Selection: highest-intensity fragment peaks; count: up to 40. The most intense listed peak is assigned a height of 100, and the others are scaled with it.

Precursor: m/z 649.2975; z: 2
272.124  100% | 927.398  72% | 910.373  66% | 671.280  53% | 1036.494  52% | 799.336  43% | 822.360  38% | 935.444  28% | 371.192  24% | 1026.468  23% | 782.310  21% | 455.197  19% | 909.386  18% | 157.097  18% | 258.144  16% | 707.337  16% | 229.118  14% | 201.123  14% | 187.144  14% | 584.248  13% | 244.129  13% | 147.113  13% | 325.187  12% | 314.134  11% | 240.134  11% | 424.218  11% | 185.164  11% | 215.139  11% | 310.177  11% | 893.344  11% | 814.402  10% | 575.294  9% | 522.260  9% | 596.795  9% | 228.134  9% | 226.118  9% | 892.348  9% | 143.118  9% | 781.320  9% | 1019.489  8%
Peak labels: y1 = 147.113 | y2 = 310.177 | y3 = 424.218 | y4 = 584.248 | y5 = 671.280 | y6 = 799.336 | y7 = 927.398 | y8 = 1026.468 | b2 = 272.124 | b3 = 371.192 | y6-NH3 = 782.310 | y7-H2O = 909.386 | y7-NH3 = 910.373 | y7-H2O²⁺ = 455.197 | a2 = 244.129 | int. VQ = 228.134
Leading candidate: [Carbamyl]-DLVQQSC[Carbamidomethyl]NYK, 99%
Modifications: carbamylation on the N-terminus and carbamidomethylation on C7
Formula: C53H84N16O20S
Backbone bonds with an ion: 8 of 9
From protein: NHP2-like protein 1 (SNU13, P55769)
Residues: 24-33
Observed mass: 1296.580 Da
Order not fixed by the main ion series: D1-L2

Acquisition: This one is from Homo sapiens. The sample: strain: NB4; material: cells; medium: RPMI-1640; method: label-free nanoLC-MS/MS, Q Exactive, Top10 HCD. Peptide fragmentation: HCD.